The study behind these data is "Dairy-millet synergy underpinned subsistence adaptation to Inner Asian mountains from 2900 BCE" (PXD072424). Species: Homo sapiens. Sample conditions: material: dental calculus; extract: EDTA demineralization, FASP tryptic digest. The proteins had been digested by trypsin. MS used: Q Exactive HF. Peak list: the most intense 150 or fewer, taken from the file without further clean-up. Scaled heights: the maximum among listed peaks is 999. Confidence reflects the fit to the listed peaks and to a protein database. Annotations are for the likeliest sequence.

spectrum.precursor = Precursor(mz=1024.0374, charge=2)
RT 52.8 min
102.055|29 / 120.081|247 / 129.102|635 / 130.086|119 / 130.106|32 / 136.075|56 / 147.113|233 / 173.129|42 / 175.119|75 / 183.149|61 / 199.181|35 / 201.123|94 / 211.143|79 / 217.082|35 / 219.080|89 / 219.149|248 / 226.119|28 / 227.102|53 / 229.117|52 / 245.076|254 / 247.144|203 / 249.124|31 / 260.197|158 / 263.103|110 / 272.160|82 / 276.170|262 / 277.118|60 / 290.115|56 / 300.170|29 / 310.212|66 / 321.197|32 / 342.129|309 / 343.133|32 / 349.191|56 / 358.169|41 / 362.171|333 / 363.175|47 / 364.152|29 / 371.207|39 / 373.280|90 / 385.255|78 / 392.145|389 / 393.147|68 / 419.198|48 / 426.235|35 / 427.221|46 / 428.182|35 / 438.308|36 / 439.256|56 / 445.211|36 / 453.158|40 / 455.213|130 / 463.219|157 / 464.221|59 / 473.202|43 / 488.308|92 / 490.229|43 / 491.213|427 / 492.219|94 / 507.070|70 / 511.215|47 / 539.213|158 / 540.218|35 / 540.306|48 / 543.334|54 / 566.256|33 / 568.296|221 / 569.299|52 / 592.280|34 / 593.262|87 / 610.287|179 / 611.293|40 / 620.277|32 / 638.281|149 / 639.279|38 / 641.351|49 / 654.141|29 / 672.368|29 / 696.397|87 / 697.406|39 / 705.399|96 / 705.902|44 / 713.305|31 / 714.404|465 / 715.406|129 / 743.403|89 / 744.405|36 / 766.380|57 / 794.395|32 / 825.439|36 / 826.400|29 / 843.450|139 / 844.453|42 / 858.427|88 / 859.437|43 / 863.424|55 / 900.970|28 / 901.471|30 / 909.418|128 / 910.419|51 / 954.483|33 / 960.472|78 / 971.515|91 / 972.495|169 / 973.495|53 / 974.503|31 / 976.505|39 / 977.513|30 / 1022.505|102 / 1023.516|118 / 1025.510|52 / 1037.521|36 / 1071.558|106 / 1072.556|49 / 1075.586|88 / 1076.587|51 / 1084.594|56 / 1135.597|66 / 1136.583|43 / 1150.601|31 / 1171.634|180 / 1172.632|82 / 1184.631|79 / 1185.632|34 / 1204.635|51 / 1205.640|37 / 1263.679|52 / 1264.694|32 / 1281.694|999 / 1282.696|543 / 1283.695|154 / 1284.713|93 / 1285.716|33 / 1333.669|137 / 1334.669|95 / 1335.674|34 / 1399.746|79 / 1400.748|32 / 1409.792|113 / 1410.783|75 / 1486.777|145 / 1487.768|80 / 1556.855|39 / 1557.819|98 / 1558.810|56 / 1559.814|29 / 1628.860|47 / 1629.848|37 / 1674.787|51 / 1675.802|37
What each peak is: 147.113 [y1 +K], 260.197 [y2 +I], 373.280 [y3 +L], 488.308 [y4 +N[Deamidated]], 714.404 [y6 +PQ[Deamidated]], 843.450 [y7 +E], 972.495 [y8 +E], 1071.558 [y9 +V], 1184.631 [y10 +L], 1281.694 [y11 +P], 641.351 [y11^2], 1409.792 [y12 +K], 705.399 [y12^2], 1556.855 [y13 +F], 900.970 [y15^2 +DE], 247.144 [b2 +VF], 362.171 [b3 +D], 491.213 [b4 +E], 638.281 [b5 +F], 766.380 [b6 +K], 863.424 [b7 +P], 976.505 [b8 +L], 1075.586 [b9 +V], 1204.635 [b10 +E], 1333.669 [b11 +E], 1674.787 [b14 +PQ[Deamidated]N[Deamidated]], 129.102 [y1-H2O], 130.086 [y1-NH3], 825.439 [y7-H2O], 954.483 [y8-H2O], 1263.679 [y11-H2O], 696.397 [y12-H2O^2], 473.202 [b4-H2O], 620.277 [b5-H2O], 219.149 [a2], 463.219 [a4], 610.287 [a5], 183.149 [internal PL-CO], 201.123 [internal VE-CO], 211.143 [internal PL], 217.082 [internal DE-CO], 227.102 [internal EP], 229.117 [internal VE], 245.076 [internal DE], 249.124 [internal EF-CO], 263.103 [internal FD], 276.170 [internal FK], 277.118 [internal EF], 310.212 [internal PLV], 342.129 [internal PQ[Deamidated]N[Deamidated]], 392.145 [internal FDE], 438.308 [internal KPLV], 439.256 [internal PLVE], 455.213 [internal VEEP], 539.213 [internal FDEF], 568.296 [internal PLVEE], 102.055 [imm. E], 120.081 [imm. F], 130.106 [y1-H2O iso1], 343.133 [internal PQ[Deamidated]N[Deamidated] iso1], 363.175 [b3 iso1], 393.147 [internal FDE iso1], 464.221 [a4 iso1], 492.219 [b4 iso1], 540.218 [internal FDEF iso1], 569.299 [internal PLVEE iso1], 611.293 [a5 iso1], 639.279 [b5 iso1], 705.902 [y12^2 iso1], 715.406 [y6 iso1], 844.453 [y7 iso1], 901.471 [y15^2 iso1], 973.495 [y8 iso1], 974.503 [y8 iso2], 977.513 [b8 iso1], 1072.556 [y9 iso1], 1076.587 [b9 iso1], 1185.632 [y10 iso1], 1205.640 [b10 iso1], 1282.696 [y11 iso1], 1283.695 [y11 iso2], 1334.669 [b11 iso1], 1335.674 [b11 iso2], 1675.802 [b14 iso1]
Shortlist:
1) VFDEFKPLVEEPQ[Deamidated]N[Deamidated]LIK (near certain)
Mods: deamidation on Q13 and deamidation on N14
Chemical formula: C96H147N19O30
Error: +2.0 ppm
Protein match: Albumin (ALB, P02768)
Residues: 397-413
Residues the ladder does not order: V1-F2, P12-Q13